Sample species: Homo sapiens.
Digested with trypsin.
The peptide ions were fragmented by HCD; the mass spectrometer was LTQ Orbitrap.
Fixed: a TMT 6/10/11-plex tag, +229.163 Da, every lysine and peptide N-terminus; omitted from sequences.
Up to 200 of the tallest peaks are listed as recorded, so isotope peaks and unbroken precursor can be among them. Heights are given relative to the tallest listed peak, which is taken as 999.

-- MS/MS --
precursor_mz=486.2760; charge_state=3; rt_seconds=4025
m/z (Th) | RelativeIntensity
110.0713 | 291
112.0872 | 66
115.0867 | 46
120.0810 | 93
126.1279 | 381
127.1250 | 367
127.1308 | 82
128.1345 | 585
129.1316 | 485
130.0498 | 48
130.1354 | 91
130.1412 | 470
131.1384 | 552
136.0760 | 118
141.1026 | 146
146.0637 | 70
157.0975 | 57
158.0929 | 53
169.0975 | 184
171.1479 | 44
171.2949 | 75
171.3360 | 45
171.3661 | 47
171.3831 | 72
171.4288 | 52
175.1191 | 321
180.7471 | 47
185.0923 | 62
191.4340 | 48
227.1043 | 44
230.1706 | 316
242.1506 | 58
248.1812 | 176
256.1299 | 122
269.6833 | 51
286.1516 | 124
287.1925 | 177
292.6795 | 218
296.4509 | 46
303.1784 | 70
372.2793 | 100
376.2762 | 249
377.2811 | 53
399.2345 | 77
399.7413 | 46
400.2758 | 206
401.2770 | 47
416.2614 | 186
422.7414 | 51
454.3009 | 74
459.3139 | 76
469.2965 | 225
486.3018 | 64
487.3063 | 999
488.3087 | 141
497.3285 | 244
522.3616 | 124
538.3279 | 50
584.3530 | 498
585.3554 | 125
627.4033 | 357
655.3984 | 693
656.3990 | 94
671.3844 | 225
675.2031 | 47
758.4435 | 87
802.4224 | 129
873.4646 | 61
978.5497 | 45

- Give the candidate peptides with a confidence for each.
  1. GLSPAMSPALQR, firm

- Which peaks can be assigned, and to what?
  [(112.0872, "imm. R-NH3"), (126.1279, "reporter"), (127.1250, "reporter"), (127.1308, "reporter"), (128.1345, "reporter"), (129.1316, "reporter"), (130.1354, "reporter"), (130.1412, "reporter"), (131.1384, "reporter"), (141.1026, "internal-PA-CO"), (157.0975, "internal-SP-CO"), (158.0929, "y1-NH3"), (169.0975, "internal-PA"), (175.1191, "y1"), (185.0923, "internal-SP"), (230.1706, "intact tag"), (242.1506, "internal-LQ"), (256.1299, "internal-SPA"), (286.1516, "y2-NH3"), (287.1925, "b1"), (292.6795, "y5++"), (303.1784, "y2"), (372.2793, "a2"), (399.2345, "y3-NH3"), (400.2758, "b2"), (401.2770, "b2 M+1"), (416.2614, "y3"), (459.3139, "a3"), (469.2965, "b3-H2O"), (627.4033, "a5"), (655.3984, "b5"), (656.3990, "b5 M+1"), (671.3844, "y6"), (802.4224, "y7"), (873.4646, "b7")]

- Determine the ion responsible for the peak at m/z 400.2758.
  The ion observed at m/z 400.2758 is b2. It represents the first 2 residues (GL), charge 1+.

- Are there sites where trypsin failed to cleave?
  There are none.

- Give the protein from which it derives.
  Splicing factor ESS-2 homolog (ESS2, Q96DF8), residues 389 to 400.

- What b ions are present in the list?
  b1, b2, b5 and b7.